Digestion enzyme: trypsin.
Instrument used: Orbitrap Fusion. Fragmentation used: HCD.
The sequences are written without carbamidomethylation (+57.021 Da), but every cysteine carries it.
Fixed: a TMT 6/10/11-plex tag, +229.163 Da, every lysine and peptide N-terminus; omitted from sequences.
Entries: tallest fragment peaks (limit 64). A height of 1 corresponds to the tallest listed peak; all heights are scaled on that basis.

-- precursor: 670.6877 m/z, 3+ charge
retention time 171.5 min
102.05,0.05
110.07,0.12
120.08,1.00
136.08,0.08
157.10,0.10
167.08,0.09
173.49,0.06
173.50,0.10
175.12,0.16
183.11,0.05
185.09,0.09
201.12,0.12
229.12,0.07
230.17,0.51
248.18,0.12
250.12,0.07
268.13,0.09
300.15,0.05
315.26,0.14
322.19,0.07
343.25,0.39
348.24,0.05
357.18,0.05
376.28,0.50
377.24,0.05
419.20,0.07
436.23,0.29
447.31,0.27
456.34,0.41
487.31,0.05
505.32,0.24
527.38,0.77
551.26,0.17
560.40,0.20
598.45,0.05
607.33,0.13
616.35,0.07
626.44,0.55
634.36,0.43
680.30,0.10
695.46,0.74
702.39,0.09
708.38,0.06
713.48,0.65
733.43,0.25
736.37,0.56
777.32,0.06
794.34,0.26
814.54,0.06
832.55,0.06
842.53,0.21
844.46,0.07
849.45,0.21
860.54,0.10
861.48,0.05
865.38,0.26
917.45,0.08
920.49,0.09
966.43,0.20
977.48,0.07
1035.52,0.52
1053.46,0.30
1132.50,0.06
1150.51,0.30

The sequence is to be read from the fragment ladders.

With a charge of 3+, the precursor at m/z 670.6877 amounts to 2009.041 Da as a neutral molecule.

The y ions, taken from the C-terminus, build up from water plus a proton (19.018):
y1 175.12: +156.10 = R
y2 322.19: +147.07 = F
y3 436.23: +114.04 = N
y4 551.26: +115.03 = D
y5 680.30: +129.04 = E
y6 794.34: +114.04 = N
y7 865.38: +71.04 = A
y8 966.43: +101.05 = T
y9 1053.46: +87.03 = S
y10 1150.51: +97.05 = P
Final y -> MH+: 859.54 = a gap, left open

b ladder from the N-terminus, baseline proton = 1.007:
b1 343.25: +342.24 = L/I with the terminal +229.16
b2 456.34: +113.09 = L/I
b3 527.38: +71.04 = A
b4 626.44: +99.06 = V
b5 713.48: +87.04 = S
b6 860.54: +147.06 = F

Answer: the peptide is IIAVSFPSTANEDNFR, with calculated mass 2009.042 Da. Telling L from I takes more than these masses.

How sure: firm, 99%
Identified fragments: 102.05 imm E, 120.08 imm F, 157.10 int. PS-CO, 167.08 int. PS-H2O, 175.12 y_1, 185.09 int. PS, 230.17 intact tag, 315.26 a_1, 322.19 y_2, 343.25 b_1, 357.18 int. PSTA, 419.20 y_3-NH3, 436.23 y_3, 456.34 b_2, 527.38 b_3, 551.26 y_4, 598.45 a_4, 626.44 b_4, 680.30 y_5, 695.46 b_5-H2O, 713.48 b_5, 777.32 y_6-NH3, 794.34 y_6, 832.55 a_6, 842.53 b_6-H2O, 860.54 b_6, 865.38 y_7, 966.43 y_8, 1053.46 y_9, 1132.50 y_10-H2O, 1150.51 y_10
Another precursor seems to contribute: FTEELADLQVEEK, charge 3, m/z 670.37; its peaks: 376.28 y_1, 505.32 y_2, 607.33 b_3, 634.36 y_3, 733.43 y_4, 736.37 b_4, 849.45 b_5, 861.48 y_5, 920.49 b_6, 1035.52 b_7